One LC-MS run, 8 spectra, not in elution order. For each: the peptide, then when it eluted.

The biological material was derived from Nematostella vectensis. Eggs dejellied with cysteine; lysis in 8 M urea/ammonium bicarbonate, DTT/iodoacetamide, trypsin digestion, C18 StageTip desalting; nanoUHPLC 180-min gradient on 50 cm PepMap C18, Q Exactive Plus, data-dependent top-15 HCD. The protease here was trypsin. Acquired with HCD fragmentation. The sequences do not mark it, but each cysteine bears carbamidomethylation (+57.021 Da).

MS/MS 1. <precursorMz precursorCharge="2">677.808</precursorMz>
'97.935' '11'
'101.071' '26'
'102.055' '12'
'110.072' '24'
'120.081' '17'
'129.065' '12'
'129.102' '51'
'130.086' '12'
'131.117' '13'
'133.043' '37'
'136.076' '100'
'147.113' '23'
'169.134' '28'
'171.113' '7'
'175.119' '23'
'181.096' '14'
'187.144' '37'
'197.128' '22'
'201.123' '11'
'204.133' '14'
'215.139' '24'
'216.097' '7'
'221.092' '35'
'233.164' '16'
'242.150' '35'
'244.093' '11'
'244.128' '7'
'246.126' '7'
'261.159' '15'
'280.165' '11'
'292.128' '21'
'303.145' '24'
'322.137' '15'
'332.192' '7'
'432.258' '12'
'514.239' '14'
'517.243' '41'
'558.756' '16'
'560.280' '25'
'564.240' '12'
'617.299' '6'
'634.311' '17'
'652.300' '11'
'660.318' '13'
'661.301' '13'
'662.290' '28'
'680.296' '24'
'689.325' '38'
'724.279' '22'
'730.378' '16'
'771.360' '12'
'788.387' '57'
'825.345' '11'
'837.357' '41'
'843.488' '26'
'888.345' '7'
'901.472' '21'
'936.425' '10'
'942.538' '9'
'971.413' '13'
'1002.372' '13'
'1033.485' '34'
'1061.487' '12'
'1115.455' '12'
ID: YGTPVLCEQCK
Conf.: secure, 99%
Identified fragments:
m/z 147.113: y1+
m/z 564.240: y4+
m/z 724.279: y5+
m/z 837.357: y6+
m/z 936.425: y7+
m/z 1033.485: y8+
m/z 517.243: y8++
m/z 221.092: b2+
m/z 322.137: b3+
m/z 129.102: y1-H2O+
m/z 130.086: y1-NH3+
m/z 558.756: y9-H2O++
m/z 101.071: imm(Q)
m/z 102.055: imm(E)
m/z 133.043: imm(C(cam))
m/z 136.076: imm(Y)
Apparently also in the isolation window: EQHEGVYQCIVENNQGK, charge 3, m/z 677.98; its peaks: y2+ 204.133, y3+ 332.192, y5+ 560.280, b6+ 680.296, y6+ 689.325, y7+ 788.387, y8+ 901.472
Elution time: 56.8 minutes

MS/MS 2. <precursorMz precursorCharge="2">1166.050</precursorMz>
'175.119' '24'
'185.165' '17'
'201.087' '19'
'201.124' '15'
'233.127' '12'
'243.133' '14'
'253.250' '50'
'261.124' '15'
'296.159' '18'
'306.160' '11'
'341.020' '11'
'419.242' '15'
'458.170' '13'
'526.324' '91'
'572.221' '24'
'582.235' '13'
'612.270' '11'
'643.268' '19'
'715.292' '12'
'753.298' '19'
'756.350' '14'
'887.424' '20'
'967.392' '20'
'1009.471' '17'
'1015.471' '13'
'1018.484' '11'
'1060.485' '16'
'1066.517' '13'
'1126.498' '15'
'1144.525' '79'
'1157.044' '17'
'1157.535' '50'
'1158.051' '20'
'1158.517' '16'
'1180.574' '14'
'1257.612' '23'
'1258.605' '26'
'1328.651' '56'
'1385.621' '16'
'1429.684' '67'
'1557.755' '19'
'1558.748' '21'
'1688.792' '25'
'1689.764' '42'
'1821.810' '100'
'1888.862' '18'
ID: EALEAEMQTAIQEHEAMLMR
Conf.: probable, 90%
Identified fragments:
m/z 175.119: y1+
m/z 306.160: y2+
m/z 419.242: y3+
m/z 887.424: y7+
m/z 1144.525: y9+
m/z 1257.612: y10+
m/z 1328.651: y11+
m/z 1429.684: y12+
m/z 1557.755: y13+
m/z 1688.792: y14+
m/z 1888.862: y16+
m/z 1009.471: y17++
m/z 201.087: b2+
m/z 296.159: b3-H2O+
m/z 1157.044: precursor-H2O++
m/z 1157.535: precursor-NH3++
m/z 243.133: LE internal
m/z 1258.605: y10+ isotope
m/z 1558.748: y13+ isotope
Elution time: 116.3 minutes

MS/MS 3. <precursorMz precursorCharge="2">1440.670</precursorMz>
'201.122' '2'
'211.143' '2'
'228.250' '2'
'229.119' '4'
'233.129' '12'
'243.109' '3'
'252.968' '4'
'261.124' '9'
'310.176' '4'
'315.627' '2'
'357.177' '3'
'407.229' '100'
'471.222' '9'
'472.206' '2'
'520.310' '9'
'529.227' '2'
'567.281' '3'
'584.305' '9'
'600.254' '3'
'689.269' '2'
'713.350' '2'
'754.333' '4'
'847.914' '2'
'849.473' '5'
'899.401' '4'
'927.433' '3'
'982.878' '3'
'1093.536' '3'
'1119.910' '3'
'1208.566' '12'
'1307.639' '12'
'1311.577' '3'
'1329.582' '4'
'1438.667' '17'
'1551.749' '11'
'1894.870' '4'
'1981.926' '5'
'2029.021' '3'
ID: DLQNLEDASDDLLMVDDESELIPYK
Conf.: secure, 99%
Identified fragments:
m/z 310.176: y2+
m/z 407.229: y3+
m/z 520.310: y4+
m/z 849.473: y7+
m/z 1093.536: y9+
m/z 1208.566: y10+
m/z 1307.639: y11+
m/z 1438.667: y12+
m/z 1551.749: y13+
m/z 1894.870: y16+
m/z 1981.926: y17+
m/z 229.119: b2+
m/z 357.177: b3+
m/z 471.222: b4+
m/z 584.305: b5+
m/z 713.350: b6+
m/z 899.401: b8+
m/z 1329.582: b12+
m/z 567.281: b5-NH3+
m/z 1311.577: b12-H2O+
m/z 201.122: a2+
m/z 211.143: IP internal
m/z 233.129: PY-CO internal
m/z 243.109: QN internal
m/z 261.124: PY internal
m/z 472.206: NLED internal
Elution time: 146.7 minutes

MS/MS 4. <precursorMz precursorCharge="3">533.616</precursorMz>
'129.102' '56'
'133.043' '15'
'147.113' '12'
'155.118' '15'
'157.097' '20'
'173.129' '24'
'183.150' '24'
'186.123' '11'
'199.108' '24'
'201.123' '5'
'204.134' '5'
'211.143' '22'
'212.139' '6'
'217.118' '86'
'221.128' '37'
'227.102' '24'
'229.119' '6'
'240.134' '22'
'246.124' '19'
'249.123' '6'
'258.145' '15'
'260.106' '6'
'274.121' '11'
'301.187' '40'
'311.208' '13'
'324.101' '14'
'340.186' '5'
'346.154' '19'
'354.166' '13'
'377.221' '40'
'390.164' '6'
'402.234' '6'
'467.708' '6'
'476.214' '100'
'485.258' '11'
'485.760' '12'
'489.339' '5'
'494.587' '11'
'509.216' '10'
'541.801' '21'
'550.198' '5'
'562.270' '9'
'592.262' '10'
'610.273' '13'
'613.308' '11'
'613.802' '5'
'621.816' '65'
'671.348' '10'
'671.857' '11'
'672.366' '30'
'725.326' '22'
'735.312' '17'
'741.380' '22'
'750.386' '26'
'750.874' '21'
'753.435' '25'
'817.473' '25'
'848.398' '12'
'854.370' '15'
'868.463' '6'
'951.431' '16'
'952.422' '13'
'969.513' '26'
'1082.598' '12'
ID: VGTVCLTDQRPAPGK
Conf.: secure, 99%
Identified fragments:
m/z 147.113: y1+
m/z 204.134: y2+
m/z 301.187: y3+
m/z 753.435: y7+
m/z 377.221: y7++
m/z 868.463: y8+
m/z 969.513: y9+
m/z 485.258: y9++
m/z 1082.598: y10+
m/z 541.801: y10++
m/z 621.816: y11++
m/z 671.348: y12++
m/z 750.386: y14++
m/z 157.097: b2+
m/z 258.145: b3+
m/z 186.123: y2-H2O+
m/z 613.308: y11-NH3++
m/z 741.380: y14-H2O++
m/z 240.134: b3-H2O+
m/z 129.102: a2+
m/z 133.043: imm(C(cam))
m/z 485.760: y9++ isotope
Elution time: 51.6 minutes

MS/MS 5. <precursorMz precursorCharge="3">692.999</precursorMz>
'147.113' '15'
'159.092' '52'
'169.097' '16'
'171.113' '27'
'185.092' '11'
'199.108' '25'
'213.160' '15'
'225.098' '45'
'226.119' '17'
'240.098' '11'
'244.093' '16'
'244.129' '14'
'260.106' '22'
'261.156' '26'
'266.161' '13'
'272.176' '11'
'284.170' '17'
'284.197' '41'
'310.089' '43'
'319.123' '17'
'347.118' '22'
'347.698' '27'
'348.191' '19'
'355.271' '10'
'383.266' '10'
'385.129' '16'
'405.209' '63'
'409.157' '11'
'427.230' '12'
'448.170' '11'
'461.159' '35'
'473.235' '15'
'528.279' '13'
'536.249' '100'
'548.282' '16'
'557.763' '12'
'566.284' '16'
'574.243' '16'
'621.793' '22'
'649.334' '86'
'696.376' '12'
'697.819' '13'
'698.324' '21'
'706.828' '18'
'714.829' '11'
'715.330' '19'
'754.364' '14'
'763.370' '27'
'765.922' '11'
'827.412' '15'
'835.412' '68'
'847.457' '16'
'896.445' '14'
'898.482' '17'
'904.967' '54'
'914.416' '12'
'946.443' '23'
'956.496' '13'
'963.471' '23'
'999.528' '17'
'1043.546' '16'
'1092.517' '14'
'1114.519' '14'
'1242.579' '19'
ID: TPSNKPAMSAEQWIMGSNK
Conf.: secure, 99%
Identified fragments:
m/z 147.113: y1+
m/z 261.156: y2+
m/z 348.191: y3+
m/z 405.209: y4+
m/z 536.249: y5+
m/z 649.334: y6+
m/z 835.412: y7+
m/z 963.471: y8+
m/z 1092.517: y9+
m/z 199.108: b2+
m/z 528.279: b5+
m/z 827.412: b8+
m/z 1114.519: b11+
m/z 557.763: b11++
m/z 1242.579: b12+
m/z 621.793: b12++
m/z 714.829: b13++
m/z 244.129: y2-NH3+
m/z 946.443: y8-NH3+
m/z 473.235: y8-H2O++
m/z 171.113: a2+
m/z 169.097: PA internal
m/z 185.092: PS internal
m/z 427.230: PSNK internal
m/z 159.092: imm(W)
m/z 715.330: b13++ isotope
Elution time: 79.6 minutes

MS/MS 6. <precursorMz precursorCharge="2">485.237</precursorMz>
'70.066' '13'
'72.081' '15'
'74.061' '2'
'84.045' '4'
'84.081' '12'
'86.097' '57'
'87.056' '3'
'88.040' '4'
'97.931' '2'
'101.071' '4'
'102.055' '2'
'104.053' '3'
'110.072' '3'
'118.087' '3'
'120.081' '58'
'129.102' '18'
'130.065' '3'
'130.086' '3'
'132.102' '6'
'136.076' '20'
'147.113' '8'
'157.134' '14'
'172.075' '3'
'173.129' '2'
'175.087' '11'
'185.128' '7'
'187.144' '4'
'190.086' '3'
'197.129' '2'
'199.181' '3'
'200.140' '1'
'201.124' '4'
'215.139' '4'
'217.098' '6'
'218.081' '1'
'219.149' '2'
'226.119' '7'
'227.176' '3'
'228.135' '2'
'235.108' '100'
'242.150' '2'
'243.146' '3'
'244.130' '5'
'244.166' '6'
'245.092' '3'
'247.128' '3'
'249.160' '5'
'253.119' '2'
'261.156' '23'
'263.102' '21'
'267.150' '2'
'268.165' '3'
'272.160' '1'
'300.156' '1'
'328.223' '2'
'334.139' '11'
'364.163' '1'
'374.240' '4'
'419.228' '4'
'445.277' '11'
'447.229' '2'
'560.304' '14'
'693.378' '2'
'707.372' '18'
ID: DFFDAINK
Conf.: secure, 99%
Identified fragments:
m/z 147.113: y1+
m/z 261.156: y2+
m/z 374.240: y3+
m/z 445.277: y4+
m/z 560.304: y5+
m/z 707.372: y6+
m/z 263.102: b2+
m/z 129.102: y1-H2O+
m/z 130.086: y1-NH3+
m/z 243.146: y2-H2O+
m/z 244.130: y2-NH3+
m/z 245.092: b2-H2O+
m/z 88.040: a1+
m/z 235.108: a2+
m/z 157.134: AI-CO internal
m/z 185.128: AI internal
m/z 200.140: IN-CO internal
m/z 228.135: IN internal
m/z 300.156: DAI internal
m/z 334.139: FDA internal
m/z 84.081: imm(K-NH3)
m/z 86.097: imm(L/I)
m/z 87.056: imm(N)
m/z 120.081: imm(F)
Elution time: 93.4 minutes

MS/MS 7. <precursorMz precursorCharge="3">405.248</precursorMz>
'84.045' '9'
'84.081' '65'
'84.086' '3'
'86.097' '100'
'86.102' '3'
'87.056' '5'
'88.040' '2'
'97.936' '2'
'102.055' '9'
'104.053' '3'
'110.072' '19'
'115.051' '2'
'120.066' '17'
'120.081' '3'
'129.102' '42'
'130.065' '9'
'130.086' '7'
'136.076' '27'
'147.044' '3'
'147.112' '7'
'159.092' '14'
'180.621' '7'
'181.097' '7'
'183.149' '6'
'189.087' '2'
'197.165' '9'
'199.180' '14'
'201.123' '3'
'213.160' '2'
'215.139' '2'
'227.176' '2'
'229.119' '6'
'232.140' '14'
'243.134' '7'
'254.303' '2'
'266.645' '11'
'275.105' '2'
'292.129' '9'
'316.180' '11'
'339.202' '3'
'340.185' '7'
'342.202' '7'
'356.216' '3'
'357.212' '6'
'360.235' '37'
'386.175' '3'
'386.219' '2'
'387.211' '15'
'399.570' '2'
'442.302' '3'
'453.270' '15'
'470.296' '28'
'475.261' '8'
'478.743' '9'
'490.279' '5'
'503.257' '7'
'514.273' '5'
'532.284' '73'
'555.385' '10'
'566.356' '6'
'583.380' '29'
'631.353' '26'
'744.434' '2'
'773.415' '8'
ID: KVELIVGDGRK
Conf.: secure, 99%
Identified fragments:
m/z 147.112: y1+
m/z 360.235: y3+
m/z 180.621: y3++
m/z 475.261: y4+
m/z 532.284: y5+
m/z 266.645: y5++
m/z 631.353: y6+
m/z 316.180: y6++
m/z 744.434: y7+
m/z 357.212: b3+
m/z 470.296: b4+
m/z 583.380: b5+
m/z 129.102: y1-H2O+
m/z 130.086: y1-NH3+
m/z 514.273: y5-H2O+
m/z 339.202: b3-H2O+
m/z 340.185: b3-NH3+
m/z 453.270: b4-NH3+
m/z 566.356: b5-NH3+
m/z 442.302: a4+
m/z 555.385: a5+
m/z 399.570: precursor-NH3+++
m/z 199.180: LI-CO internal
m/z 201.123: VE-CO internal
m/z 213.160: IV internal
m/z 215.139: EL-CO internal
m/z 227.176: LI internal
m/z 229.119: VE internal
m/z 243.134: EL internal
m/z 342.202: VEL internal
m/z 356.216: ELI internal
m/z 386.175: GDGR internal
m/z 84.045: imm(E-H2O)
m/z 84.081: imm(K-NH3)
m/z 86.097: imm(L/I)
m/z 88.040: imm(D)
m/z 102.055: imm(E)
Elution time: 48.3 minutes

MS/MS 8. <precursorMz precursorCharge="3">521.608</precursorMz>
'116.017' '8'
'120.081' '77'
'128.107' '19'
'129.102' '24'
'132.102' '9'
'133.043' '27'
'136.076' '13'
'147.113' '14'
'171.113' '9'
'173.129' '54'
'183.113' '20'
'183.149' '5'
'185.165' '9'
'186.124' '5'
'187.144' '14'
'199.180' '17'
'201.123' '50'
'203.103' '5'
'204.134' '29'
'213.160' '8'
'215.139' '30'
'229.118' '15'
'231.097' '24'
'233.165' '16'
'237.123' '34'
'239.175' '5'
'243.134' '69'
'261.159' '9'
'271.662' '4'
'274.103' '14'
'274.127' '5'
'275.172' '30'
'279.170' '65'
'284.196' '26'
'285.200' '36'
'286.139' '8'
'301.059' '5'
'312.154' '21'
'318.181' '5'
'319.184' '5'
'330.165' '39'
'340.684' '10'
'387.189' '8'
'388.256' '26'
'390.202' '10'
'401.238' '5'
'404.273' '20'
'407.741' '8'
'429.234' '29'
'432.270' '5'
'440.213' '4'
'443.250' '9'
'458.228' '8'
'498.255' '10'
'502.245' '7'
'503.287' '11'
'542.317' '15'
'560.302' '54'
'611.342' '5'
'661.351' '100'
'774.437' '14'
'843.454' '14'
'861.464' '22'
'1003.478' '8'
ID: VTEVLCSLTGDLAGK
Conf.: secure, 99%
Identified fragments:
m/z 147.113: y1+
m/z 204.134: y2+
m/z 275.172: y3+
m/z 388.256: y4+
m/z 503.287: y5+
m/z 560.302: y6+
m/z 661.351: y7+
m/z 774.437: y8+
m/z 861.464: y9+
m/z 201.123: b2+
m/z 330.165: b3+
m/z 429.234: b4+
m/z 542.317: b5+
m/z 129.102: y1-H2O+
m/z 186.124: y2-H2O+
m/z 843.454: y9-H2O+
m/z 1003.478: y10-H2O+
m/z 502.245: y10-H2O++
m/z 183.113: b2-H2O+
m/z 312.154: b3-H2O+
m/z 173.129: a2+
m/z 401.238: a4+
m/z 185.165: VL-CO internal
m/z 187.144: LT-CO internal
m/z 203.103: TE-CO internal
m/z 213.160: VL internal
m/z 215.139: LT internal
m/z 229.118: EV internal
m/z 231.097: TE internal
m/z 274.103: TGD internal
m/z 286.139: GDL internal
m/z 387.189: LTGD internal
m/z 443.250: TEVL internal
m/z 133.043: imm(C(cam))
Elution time: 99.6 minutes